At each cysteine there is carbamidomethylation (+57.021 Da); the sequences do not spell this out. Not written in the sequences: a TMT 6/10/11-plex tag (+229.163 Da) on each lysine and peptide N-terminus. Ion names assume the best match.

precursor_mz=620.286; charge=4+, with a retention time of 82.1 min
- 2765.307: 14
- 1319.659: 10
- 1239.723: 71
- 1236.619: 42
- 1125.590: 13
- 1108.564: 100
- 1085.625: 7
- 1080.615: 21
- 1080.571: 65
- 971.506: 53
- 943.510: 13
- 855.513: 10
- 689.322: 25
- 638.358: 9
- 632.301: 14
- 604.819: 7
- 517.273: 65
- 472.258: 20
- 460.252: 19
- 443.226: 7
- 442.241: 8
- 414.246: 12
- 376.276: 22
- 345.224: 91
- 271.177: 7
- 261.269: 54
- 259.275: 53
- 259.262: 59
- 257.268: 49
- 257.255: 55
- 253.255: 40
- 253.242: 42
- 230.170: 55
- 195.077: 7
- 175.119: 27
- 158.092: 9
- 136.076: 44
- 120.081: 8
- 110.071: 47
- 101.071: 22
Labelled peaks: 175.119 (y1 +R), 345.224 (y3 +GL), 460.252 (y4 +N(+0.98)), 517.273 (y5 +G), 632.301 (y6 +N(+0.98)), 689.322 (y7 +G), 638.358 (b3 +HRD), 971.506 (b5 +WF), 1108.564 (b6 +H), 1236.619 (b7 +Q), 158.092 (y1-NH3), 271.177 (y2-NH3), 442.241 (y4-H2O), 443.226 (y4-NH3), 1319.659 (b8-CH4SO), 943.510 (a5), 1080.571 (a6), 101.071 (immonium Q), 110.071 (immonium H), 120.081 (immonium F), 136.076 (immonium Y), 230.170 (cleaved tag)
Best match: HRDWFHQM(+15.99)YNEGN(+0.98)GN(+0.98)GLR (prob. 99%)
Molecular formula: C104[13C]4H153N32[15N]O33S
Share of listed intensity explained: 57%
Backbone bonds with an ion: 10 of 17
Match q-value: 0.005
Neutral mass: 2477.115 Da
Residues whose order the peaks leave open: H1-D3, W4-F5, M8-E11, G16-L17

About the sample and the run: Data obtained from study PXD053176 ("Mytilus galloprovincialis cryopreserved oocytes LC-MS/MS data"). Organism of origin: Mytilus galloprovincialis. The sample: material: oocytes; multiplexed conditions: seawater control, DMSO 1.5 M, ethylene glycol 1.5 M, each cryoprotectant with flash freezing or monitored slow freezing; fraction: 4. Cleaved with trypsin. The mass spectrometer used for acquisition was LTQ Orbitrap Elite.